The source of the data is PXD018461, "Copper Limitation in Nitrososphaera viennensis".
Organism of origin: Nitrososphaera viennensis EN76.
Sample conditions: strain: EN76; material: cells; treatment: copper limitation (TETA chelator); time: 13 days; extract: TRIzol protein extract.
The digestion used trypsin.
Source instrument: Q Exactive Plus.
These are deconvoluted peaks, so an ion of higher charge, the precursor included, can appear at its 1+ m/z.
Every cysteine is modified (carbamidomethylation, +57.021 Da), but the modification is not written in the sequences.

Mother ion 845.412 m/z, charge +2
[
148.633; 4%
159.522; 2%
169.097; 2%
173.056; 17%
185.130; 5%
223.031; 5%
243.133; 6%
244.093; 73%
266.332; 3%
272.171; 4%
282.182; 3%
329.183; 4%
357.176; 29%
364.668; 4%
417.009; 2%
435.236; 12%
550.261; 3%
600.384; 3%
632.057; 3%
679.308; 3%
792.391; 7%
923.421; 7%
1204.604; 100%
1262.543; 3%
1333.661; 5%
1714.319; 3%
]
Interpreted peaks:
m/z 169.097: internal-PA
m/z 173.056: b1+
m/z 185.130: internal-AL
m/z 243.133: internal-LE
m/z 244.093: b2+
m/z 272.171: y2+
m/z 282.182: internal-PAL
m/z 329.183: a3+
m/z 357.176: b3+
m/z 435.236: y3+
m/z 550.261: y4+
m/z 679.308: y5+
m/z 792.391: y6+
m/z 923.421: y7+
m/z 1204.604: y10+
m/z 1333.661: y11+
Best match: [Carbamyl]-EALEPALMLEDYPR (90%)
Mods: carbamylation on the N-terminus
Elemental formula: C74H116N18O25S
Share of listed intensity explained: 90%
Source protein: Exosome complex component Rrp41 (ecx1, A0A060HEZ9)
Observed mass: 1688.809 Da